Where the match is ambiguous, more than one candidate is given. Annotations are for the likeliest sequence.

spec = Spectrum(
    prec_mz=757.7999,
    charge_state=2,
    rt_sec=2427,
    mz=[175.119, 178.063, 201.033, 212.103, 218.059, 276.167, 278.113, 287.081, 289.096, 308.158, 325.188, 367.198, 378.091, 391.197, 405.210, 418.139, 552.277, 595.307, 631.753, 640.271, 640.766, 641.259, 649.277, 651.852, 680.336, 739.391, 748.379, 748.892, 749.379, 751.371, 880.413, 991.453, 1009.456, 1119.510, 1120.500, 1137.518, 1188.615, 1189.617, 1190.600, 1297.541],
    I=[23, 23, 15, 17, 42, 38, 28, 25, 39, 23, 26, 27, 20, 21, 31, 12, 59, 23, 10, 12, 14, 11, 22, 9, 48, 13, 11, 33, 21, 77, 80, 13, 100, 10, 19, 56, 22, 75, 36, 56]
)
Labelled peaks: 175.119 [y1], 218.059 [b2], 276.167 [y2], 289.096 [int. C(+57.02)Q], 378.091 [b3], 405.210 [y3], 418.139 [int. C(+57.02)QE], 552.277 [y4], 640.271 [y10-H2O++], 640.766 [y10-NH3++], 649.277 [y10++], 680.336 [y5], 751.371 [y6], 880.413 [y7], 991.453 [y8-H2O], 1009.456 [y8], 1119.510 [y9-H2O], 1120.500 [y9-NH3], 1137.518 [y9], 1297.541 [y10]
Shortlist: {"GC(+57.02)C(+57.02)QEEAQFETR": "99%"}
Precursor error: -4.8 ppm; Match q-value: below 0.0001; Neutral mass: 1513.585 Da; Residues whose order the peaks leave open: G1-C2

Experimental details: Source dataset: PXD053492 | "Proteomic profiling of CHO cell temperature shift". Material from Cricetulus griseus was analysed. Recorded for this sample: strain: CHO-K1 (monoclonal antibody producing); material: cells; medium: SFM-II; treatment: temperature shift to 31 °C. Cleavage enzyme: trypsin. Which instrument and fragmentation? Orbitrap Eclipse and HCD.